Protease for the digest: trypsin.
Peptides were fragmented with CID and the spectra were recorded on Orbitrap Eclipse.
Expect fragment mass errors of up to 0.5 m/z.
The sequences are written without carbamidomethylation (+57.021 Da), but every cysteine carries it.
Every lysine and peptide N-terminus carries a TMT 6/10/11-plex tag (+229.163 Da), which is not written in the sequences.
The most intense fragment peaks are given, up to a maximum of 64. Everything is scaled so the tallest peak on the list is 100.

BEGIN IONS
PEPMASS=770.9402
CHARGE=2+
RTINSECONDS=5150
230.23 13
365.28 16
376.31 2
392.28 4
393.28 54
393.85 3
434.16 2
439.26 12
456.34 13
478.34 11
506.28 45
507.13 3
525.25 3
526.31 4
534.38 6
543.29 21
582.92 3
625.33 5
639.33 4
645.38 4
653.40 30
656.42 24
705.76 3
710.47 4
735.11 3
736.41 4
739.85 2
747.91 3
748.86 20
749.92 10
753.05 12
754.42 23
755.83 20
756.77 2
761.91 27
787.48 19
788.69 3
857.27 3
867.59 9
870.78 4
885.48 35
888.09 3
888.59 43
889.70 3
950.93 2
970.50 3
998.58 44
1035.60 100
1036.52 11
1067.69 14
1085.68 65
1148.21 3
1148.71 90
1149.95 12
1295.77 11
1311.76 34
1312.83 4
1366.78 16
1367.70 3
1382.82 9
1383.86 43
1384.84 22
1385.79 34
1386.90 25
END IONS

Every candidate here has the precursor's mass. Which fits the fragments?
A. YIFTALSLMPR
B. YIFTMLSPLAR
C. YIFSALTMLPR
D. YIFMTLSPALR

The peptide is YIFTMLSPLAR (B). Series b and y, matched ions: 10 for A, 17 for B, 8 for C and 13 for D.

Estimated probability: 99%
Matched peaks: 1035.60 y_9, 1148.71 y_10, 1085.68 b_7, 393.28 b_1, 506.28 b_2, 998.58 b_6, 888.59 y_8, 885.48 b_5, 653.40 b_3, 761.91 prec-H2O++, 656.42 y_6, 754.42 b_4, 543.29 y_5, 787.48 y_7, 1366.78 b_10, 365.28 a_1, 1067.69 b_7-H2O, 456.34 y_4, 439.26 y_4-NH3, 1295.77 b_9, 1036.52 y_9 M+1, 478.34 a_2, 867.59 b_5-H2O, 625.33 a_3, 736.41 b_4-H2O, 526.31 y_5-NH3, 639.33 y_6-NH3, 507.13 b_2 M+1, 889.70 y_8 M+1, 525.25 y_5-H2O, 1367.70 b_10 M+1, 970.50 a_6